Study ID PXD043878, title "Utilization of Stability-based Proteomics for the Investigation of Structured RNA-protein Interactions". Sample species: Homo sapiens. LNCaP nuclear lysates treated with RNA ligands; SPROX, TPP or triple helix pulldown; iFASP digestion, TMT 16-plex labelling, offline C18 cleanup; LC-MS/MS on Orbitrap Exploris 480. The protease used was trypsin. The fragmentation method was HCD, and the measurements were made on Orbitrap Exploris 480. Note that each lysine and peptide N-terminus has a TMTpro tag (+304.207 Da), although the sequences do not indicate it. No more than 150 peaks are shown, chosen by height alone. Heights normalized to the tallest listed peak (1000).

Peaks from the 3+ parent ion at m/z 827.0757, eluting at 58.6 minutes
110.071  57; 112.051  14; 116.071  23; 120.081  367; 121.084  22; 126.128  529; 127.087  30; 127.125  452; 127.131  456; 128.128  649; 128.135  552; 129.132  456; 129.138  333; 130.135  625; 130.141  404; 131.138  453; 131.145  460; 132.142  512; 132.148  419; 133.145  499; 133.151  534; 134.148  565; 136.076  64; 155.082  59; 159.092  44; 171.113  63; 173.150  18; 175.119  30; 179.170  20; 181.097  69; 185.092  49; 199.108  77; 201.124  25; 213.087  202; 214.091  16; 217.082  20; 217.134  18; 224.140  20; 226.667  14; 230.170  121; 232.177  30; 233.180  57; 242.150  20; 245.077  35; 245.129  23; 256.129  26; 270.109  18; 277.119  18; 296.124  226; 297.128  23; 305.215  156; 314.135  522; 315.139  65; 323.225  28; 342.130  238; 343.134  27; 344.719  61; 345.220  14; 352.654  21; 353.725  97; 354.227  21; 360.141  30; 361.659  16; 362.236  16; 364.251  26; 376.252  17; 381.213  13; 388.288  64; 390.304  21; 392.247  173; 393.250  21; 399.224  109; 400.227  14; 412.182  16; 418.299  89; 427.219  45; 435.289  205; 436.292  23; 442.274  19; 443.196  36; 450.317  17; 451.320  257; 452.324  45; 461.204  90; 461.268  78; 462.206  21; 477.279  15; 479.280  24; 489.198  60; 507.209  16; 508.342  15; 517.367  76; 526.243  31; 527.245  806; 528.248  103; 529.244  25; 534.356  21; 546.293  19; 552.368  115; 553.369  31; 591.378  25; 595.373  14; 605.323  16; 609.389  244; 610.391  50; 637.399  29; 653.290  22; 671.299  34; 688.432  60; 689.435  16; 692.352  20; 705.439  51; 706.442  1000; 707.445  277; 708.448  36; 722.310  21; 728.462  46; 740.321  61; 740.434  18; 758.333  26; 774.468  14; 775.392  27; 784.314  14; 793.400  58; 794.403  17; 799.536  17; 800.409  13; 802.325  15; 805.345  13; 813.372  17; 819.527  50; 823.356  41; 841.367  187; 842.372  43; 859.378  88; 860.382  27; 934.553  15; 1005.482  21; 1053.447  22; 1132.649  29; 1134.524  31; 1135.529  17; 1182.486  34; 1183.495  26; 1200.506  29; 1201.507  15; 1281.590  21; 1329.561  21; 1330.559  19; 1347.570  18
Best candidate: SC(diox)GSSTPDEFPTDIPGTK [very likely, 90%]
Mods: dioxidation on C2; Cleavages seen: 13 of 17; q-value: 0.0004; Observed mass: 2478.205 Da
Marked peaks: imm F at 120.081; imm F iso1 at 121.084; reporter at 126.128; int(PG-CO) at 127.087; reporter at 127.125; reporter at 127.131; reporter at 128.128; reporter at 128.135; reporter at 129.132; reporter at 129.138; reporter at 130.135; reporter at 130.141; reporter at 131.138; reporter at 131.145; reporter at 132.142; reporter at 132.148; reporter at 133.145; reporter at 133.151; reporter at 134.148; int(PG) at 155.082; int(TP-CO) at 171.113; int(TP-H2O) at 181.097; int(PD-CO) at 185.092; int(TP) at 199.108; int(PD) at 213.087; int(PD) iso1 at 214.091; int(TD) at 217.082; int(FP-CO) at 217.134; int(DE) at 245.077; int(FP) at 245.129; int(PGT) at 256.129; int(EF) at 277.119; int(TPD-H2O) at 296.124; int(TPD-H2O) iso1 at 297.128; cleaved tag at 305.215; int(TPD) at 314.135; int(TPD) iso1 at 315.139; int(PDE) at 342.130; int(PDE) iso1 at 343.134; y4-H2O++ at 344.719; y4-H2O++ iso1 at 345.220; y4++ at 353.725; y4++ iso1 at 354.227; a1 at 364.251; b1 at 392.247; b1 iso1 at 393.250; int(PTDI) at 427.219; y1 at 451.320; y1 iso1 at 452.324; int(FPTD) at 461.204; int(FPTD) iso1 at 462.206; int(PDEF) at 489.198; b2 at 527.245; b2 iso1 at 528.248; y2-H2O at 534.356; y2 at 552.368; y2 iso1 at 553.369; y3-H2O at 591.378; y3 at 609.389; y3 iso1 at 610.391; b4-H2O at 653.290; b4 at 671.299; y4-H2O at 688.432; y4-H2O iso1 at 689.435; y4 at 706.442; y4 iso1 at 707.445; y4 iso2 at 708.448; b5-H2O at 740.321; b5 at 758.333; y5 at 819.527; b6-H2O at 841.367; b6-H2O iso1 at 842.372; b6 at 859.378; b6 iso1 at 860.382; y6 at 934.553; b8-H2O at 1053.447; y8 at 1132.649; b9-H2O at 1182.486; b9-H2O iso1 at 1183.495; b9 at 1200.506; b9 iso1 at 1201.507; b10-H2O at 1329.561; b10-H2O iso1 at 1330.559; b10 at 1347.570